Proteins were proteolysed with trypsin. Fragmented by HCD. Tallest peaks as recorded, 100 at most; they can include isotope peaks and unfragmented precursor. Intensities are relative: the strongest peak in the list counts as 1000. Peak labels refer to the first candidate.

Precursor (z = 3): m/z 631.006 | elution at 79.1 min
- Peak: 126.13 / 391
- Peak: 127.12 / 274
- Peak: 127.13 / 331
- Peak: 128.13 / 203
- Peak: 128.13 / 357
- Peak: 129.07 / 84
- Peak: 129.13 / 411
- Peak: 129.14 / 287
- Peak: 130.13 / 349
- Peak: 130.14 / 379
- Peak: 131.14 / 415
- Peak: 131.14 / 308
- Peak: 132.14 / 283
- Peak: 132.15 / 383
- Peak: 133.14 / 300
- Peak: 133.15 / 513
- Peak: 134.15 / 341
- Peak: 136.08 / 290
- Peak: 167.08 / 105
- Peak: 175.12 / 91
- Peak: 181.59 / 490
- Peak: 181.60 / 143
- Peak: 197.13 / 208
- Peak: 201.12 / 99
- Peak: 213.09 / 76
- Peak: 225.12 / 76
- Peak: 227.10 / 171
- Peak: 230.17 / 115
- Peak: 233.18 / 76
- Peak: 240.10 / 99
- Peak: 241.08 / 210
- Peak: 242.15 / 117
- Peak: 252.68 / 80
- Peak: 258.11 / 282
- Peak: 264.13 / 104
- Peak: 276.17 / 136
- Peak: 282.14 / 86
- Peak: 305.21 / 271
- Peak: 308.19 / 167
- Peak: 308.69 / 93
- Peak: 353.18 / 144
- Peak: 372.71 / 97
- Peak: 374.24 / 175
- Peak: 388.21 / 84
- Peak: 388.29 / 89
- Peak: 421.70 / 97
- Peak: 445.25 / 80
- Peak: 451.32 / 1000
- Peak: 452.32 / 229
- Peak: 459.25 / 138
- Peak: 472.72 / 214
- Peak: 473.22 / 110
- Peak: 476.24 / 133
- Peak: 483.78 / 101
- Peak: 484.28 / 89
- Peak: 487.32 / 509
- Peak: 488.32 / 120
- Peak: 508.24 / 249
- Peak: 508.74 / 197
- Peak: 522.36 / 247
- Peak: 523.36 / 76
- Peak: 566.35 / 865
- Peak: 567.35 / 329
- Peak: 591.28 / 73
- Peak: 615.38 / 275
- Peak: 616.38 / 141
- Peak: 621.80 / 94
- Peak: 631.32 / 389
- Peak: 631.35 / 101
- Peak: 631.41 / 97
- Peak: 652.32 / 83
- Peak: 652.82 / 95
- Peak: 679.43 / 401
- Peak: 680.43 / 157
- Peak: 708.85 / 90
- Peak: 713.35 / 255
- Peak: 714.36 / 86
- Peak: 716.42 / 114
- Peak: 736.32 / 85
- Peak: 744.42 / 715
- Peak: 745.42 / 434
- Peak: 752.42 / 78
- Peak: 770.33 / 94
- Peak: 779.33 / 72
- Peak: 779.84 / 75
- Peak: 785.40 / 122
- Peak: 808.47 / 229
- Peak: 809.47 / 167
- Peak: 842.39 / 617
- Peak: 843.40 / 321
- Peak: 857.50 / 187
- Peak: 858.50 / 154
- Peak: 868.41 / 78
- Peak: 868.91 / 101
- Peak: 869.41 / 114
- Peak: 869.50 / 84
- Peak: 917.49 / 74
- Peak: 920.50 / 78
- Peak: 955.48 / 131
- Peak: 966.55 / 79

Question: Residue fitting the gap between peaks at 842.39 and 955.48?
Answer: For a gap of 113.09, the match is leucine or isoleucine (L/I), with residue mass 113.08.

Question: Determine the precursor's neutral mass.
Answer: The calculation (m/z − 1.00728) × 3 returns 1889.996 Da.

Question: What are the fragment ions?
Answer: y1 +K(+304.21) (451.32) | y2 +D (566.35) | y3 +L (679.43) | y4 +E (808.47) | b3 +(+304.21)-S(+79.97)IQ (713.35) | b4 +E (842.39) | b5 +I (955.48) | b2-98 (487.32) | b3-98 (615.38) | b4-98 (744.42) | b5-98 (857.50) | whole tag (305.21) | reporter ion (126.13) | reporter ion (127.12) | reporter ion (127.13) | reporter ion (128.13) | reporter ion (128.13) | reporter ion (129.13) | reporter ion (129.14) | reporter ion (130.13) | reporter ion (130.14) | reporter ion (131.14) | reporter ion (131.14) | reporter ion (132.14) | reporter ion (132.15) | reporter ion (133.14) | reporter ion (133.15) | reporter ion (134.15) | y1 M+1 (452.32) | b2-98 M+1 (488.32) | y2 M+1 (567.35) | b3-98 M+1 (616.38) | y3 M+1 (680.43) | b3 M+1 (714.36) | b4-98 M+1 (745.42) | y4 M+1 (809.47) | b4 M+1 (843.40) | b5-98 M+1 (858.50)

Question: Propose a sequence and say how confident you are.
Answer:
- (+304.21)-S(+79.97)IQEIQELDK(+304.21) (0.99)

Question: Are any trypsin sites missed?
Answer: No, none.

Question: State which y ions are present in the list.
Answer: y1, y2, y3 and y4.